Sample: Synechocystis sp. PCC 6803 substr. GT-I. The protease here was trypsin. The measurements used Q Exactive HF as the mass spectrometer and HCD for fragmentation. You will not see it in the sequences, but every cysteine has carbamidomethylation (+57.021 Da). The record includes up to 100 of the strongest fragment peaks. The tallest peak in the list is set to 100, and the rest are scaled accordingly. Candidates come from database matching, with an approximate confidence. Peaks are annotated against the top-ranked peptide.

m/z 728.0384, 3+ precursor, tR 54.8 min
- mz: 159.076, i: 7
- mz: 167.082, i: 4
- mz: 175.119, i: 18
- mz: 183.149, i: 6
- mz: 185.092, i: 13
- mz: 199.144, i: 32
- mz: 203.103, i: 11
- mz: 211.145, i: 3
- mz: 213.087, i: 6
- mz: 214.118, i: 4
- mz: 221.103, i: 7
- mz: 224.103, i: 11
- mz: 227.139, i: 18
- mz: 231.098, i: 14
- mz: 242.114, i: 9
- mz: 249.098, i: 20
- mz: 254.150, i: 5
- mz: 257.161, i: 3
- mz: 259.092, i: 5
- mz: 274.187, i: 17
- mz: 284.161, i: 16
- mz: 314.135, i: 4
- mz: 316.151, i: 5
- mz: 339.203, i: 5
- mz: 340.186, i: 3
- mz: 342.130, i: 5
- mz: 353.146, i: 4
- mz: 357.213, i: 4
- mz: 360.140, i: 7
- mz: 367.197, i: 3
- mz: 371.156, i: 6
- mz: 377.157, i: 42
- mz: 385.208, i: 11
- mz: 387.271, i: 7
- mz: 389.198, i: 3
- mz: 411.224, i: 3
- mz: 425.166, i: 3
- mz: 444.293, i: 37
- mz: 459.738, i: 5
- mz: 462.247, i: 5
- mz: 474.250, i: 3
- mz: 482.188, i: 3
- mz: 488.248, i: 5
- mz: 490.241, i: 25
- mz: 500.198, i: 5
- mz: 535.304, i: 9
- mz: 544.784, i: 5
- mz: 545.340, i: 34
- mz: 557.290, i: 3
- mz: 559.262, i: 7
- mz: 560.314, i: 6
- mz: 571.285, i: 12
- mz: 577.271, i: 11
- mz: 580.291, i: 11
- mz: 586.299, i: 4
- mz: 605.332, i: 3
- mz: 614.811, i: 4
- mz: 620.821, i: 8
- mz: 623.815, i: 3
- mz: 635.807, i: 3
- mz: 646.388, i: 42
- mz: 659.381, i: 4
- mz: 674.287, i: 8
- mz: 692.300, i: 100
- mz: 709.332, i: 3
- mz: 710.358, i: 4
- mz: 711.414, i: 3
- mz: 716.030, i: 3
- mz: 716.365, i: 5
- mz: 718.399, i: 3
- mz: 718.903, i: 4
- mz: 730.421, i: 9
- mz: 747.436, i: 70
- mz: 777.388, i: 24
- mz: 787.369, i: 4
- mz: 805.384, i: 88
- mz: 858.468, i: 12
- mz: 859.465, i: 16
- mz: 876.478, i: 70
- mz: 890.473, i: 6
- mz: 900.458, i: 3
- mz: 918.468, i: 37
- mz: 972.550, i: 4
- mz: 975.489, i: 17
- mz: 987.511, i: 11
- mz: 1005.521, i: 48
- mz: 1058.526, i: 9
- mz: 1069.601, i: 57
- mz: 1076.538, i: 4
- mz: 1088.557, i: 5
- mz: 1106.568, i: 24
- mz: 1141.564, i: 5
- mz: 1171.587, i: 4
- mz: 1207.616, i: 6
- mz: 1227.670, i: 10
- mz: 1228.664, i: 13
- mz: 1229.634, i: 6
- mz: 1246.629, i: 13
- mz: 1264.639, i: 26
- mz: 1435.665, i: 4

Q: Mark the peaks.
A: 159.076 [internal-GT] | 175.119 [y1] | 185.092 [internal-TT-H2O] | 203.103 [internal-TT] | 213.087 [internal-TE-H2O] | 221.103 [a2] | 231.098 [internal-TE] | 249.098 [b2] | 257.161 [y2-NH3] | 259.092 [internal-EE] | 274.187 [y2] | 316.151 [internal-LSD] | 342.130 [internal-TEE-H2O] | 360.140 [internal-TEE] | 377.157 [b3] | 387.271 [y3] | 444.293 [y4] | 459.738 [b8^2] | 462.247 [a4] | 488.248 [b9^2] | 490.241 [b4] | 544.784 [y10-H2O^2] | 545.340 [y5] | 559.262 [b5-H2O] | 577.271 [b5] | 580.291 [b11-H2O^2] | 623.815 [y12-H2O^2] | 646.388 [y6] | 674.287 [b6-H2O] | 692.300 [b6] | 709.332 [b13-H2O^2] | 747.436 [y7] | 777.388 [a7] | 787.369 [b7-H2O] | 805.384 [b7] | 858.468 [y8-H2O] | 876.478 [y8] | 890.473 [a8] | 900.458 [b8-H2O] | 918.468 [b8] | 975.489 [b9] | 987.511 [y9-H2O] | 1005.521 [y9] | 1058.526 [b10-H2O] | 1076.538 [b10] | 1088.557 [y10-H2O] | 1106.568 [y10] | 1207.616 [y11] | 1246.629 [y12-H2O] | 1264.639 [y12] | 1435.665 [b13]

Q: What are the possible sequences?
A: [Gln->pyro-Glu]-QHQLSDIIGTTEETTTGIVR (99%)